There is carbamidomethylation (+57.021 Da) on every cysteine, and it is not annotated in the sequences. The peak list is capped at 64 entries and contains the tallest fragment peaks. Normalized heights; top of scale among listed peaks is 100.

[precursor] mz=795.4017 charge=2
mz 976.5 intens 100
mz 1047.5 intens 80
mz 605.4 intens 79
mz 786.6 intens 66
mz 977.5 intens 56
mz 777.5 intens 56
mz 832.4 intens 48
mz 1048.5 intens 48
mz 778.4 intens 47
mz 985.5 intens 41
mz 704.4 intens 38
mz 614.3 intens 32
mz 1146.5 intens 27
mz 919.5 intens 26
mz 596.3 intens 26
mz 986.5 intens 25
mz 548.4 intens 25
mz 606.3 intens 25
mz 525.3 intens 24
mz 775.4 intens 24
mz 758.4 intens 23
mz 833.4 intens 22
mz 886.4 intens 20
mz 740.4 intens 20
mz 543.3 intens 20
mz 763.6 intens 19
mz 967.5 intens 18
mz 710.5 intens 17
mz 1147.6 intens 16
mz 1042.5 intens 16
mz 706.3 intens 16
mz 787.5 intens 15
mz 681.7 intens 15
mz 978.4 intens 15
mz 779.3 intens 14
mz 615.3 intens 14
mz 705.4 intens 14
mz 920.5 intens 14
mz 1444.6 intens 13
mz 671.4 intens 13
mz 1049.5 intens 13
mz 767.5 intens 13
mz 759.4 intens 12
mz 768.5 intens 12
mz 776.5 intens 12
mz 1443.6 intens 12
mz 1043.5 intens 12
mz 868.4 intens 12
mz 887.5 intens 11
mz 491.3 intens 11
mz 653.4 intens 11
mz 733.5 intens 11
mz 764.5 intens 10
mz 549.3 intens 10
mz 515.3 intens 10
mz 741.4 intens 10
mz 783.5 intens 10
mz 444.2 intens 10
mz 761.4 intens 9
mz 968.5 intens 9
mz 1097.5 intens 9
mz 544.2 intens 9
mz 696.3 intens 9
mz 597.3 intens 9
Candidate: AEATAVAGSGAVGGCLAK (99%)
Modifications: only the fixed ones
Calculated monoisotopic mass: 1588.7879 Da
Intensity explained: 79%
Backbone bonds with an ion: 11 of 17
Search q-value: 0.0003
Termini: one end was not made by the enzyme
Stretches of unproven order: A1-A5, C15-A17
Peak labels:
491.3	y4
548.4	y5
605.4	y6
704.4	y7
775.4	y8
832.4	y9
919.5	y10
976.5	y11
1047.5	y12
1146.5	y13
444.2	b5
543.3	b6
614.3	b7
671.4	b8
758.4	b9
886.4	b11
985.5	b12
1042.5	b13
1443.6	b17
525.3	b6-H2O
596.3	b7-H2O
653.4	b8-H2O
740.4	b9-H2O
868.4	b11-H2O
967.5	b12-H2O
515.3	a6
786.6	parent-H2O++
544.2	b6 isotope
549.3	y5 isotope
597.3	b7-H2O isotope
606.3	y6 isotope
615.3	b7 isotope
705.4	y7 isotope
741.4	b9-H2O isotope
759.4	b9 isotope
776.5	y8 isotope
833.4	y9 isotope
887.5	b11 isotope
920.5	y10 isotope
968.5	b12-H2O isotope
977.5	y11 isotope
986.5	b12 isotope
1043.5	b13 isotope
1048.5	y12 isotope
1147.6	y13 isotope
1444.6	b17 isotope

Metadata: Conditions of this sample: run type: standard; material: synthetic tryptic peptide pool. Acquisition: CID on Orbitrap Fusion ETD. MS2 resolution: low (0.5 m/z tolerance). No biological sample was used; the peptides were synthesised.